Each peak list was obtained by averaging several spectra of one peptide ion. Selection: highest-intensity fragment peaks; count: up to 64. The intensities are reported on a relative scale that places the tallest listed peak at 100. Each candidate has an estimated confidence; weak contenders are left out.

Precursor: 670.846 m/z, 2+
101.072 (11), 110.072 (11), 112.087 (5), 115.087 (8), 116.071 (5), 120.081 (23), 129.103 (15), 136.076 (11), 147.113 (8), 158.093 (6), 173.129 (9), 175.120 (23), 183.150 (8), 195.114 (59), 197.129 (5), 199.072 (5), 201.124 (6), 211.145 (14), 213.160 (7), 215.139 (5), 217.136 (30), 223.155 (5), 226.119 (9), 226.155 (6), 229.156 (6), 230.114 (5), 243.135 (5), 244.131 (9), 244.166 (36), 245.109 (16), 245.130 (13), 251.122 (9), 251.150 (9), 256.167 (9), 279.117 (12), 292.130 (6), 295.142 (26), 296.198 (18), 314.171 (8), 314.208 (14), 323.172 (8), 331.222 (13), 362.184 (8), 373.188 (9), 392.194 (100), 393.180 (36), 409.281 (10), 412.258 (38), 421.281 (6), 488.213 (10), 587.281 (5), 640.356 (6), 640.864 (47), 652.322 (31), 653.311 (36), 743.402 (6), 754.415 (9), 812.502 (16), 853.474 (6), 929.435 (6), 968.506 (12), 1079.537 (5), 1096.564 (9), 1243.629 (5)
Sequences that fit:
1) PFQDVLNDPAPK [0.99]
Mods: none; Intensity explained: 28%; Cleavages seen: 8 of 11; Residues the ladder does not order: L6-D8, P9-A10
Peaks accounted for:
101.072,imm. Q
120.081,imm. F
129.103,y1-H2O
147.113,y1
217.136,a2
226.155,y2-H2O
244.166,y2
245.130,b2
373.188,b3
412.258,y4
488.213,b4
587.281,b5
754.415,y7
853.474,y8
929.435,b8
968.506,y9
1079.537,b10-H2O
1096.564,y10
1243.629,y11

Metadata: Source organism: Escherichia coli. Ion dissociation was performed by HCD.